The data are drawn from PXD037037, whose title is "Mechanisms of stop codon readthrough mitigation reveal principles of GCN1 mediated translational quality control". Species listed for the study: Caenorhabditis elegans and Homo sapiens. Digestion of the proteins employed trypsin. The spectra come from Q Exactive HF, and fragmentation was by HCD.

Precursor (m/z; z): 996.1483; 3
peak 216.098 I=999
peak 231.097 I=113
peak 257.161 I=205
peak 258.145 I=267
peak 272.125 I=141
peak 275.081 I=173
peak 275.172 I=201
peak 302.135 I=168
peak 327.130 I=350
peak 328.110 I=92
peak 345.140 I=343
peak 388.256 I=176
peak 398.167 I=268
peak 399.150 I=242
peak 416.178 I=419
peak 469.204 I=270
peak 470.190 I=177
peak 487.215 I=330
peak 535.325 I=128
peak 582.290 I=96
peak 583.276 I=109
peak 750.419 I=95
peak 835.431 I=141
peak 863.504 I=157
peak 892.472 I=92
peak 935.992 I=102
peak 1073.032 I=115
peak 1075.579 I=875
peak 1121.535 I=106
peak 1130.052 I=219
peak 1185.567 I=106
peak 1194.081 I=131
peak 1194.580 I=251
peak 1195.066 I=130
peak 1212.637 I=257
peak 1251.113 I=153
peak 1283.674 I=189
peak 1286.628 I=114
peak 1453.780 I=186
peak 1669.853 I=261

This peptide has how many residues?
Peptide length = 27 residues.

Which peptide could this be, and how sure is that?
NTEAALENC(cam)NSISEGLAHPDLTNFLQK - near certain, 99%

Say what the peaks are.
  216.10 b2
  231.10 internal TE
  257.16 y2-H2O
  258.15 y2-NH3
  272.13 internal EAA
  275.08 internal NC(cam)
  275.17 y2
  302.14 internal TEA
  327.13 b3-H2O
  328.11 b3-NH3
  345.14 b3
  388.26 y3
  398.17 b4-H2O
  399.15 b4-NH3
  416.18 b4
  469.20 b5-H2O
  470.19 b5-NH3
  487.22 b5
  535.33 y4
  582.29 b6-H2O
  583.28 b6-NH3
  750.42 y6
  835.43 y15^2
  863.50 y7
  1075.58 y9
  1212.64 y10
  1283.67 y11
  1453.78 y13
  1669.85 y15

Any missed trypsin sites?
It has none.

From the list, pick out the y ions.
y2, y3, y4, y6, y7, y9, y10, y11, y13 and y15.